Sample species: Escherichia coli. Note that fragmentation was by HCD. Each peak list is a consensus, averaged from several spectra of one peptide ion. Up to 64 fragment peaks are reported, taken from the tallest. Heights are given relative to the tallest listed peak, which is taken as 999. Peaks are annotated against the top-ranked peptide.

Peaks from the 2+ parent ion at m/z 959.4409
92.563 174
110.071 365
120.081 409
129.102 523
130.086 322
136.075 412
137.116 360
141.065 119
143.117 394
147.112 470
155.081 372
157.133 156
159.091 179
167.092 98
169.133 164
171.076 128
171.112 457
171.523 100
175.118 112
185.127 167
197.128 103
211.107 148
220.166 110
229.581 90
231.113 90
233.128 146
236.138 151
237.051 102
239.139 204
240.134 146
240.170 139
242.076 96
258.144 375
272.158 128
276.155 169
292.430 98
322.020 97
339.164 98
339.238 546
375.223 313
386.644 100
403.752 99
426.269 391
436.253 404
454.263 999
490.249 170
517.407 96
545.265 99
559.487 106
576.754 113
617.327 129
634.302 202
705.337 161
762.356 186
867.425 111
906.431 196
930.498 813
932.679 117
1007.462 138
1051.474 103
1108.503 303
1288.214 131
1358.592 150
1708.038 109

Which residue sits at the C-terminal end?
K, lysine.

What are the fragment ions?
- y(1) +K, 147.112
- y(2) +E, 276.155
- y(3) +V, 375.223
- y(4) +D, 490.249
- y(6) +GS, 634.302
- y(7) +A, 705.337
- y(8) +G, 762.356
- y(11) +GTS, 1007.462
- y(12) +T, 1108.503
- y(14) +YS, 1358.592
- b(2) +VA, 171.112
- y(1)-H2O, 129.102
- y(1)-NH3, 130.086
- y(2)-H2O, 258.144
- b(10)-H2O, 1051.474
- a(2), 143.117
- immonium Y, 136.075

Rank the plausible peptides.
VAM(+15.99)LS(+42.01)YSTGTSGAGSDVEK, 99%

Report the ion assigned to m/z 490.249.
The ion at m/z 490.249 is y(4), corresponding to the last 4 residues (DVEK), charge 1+.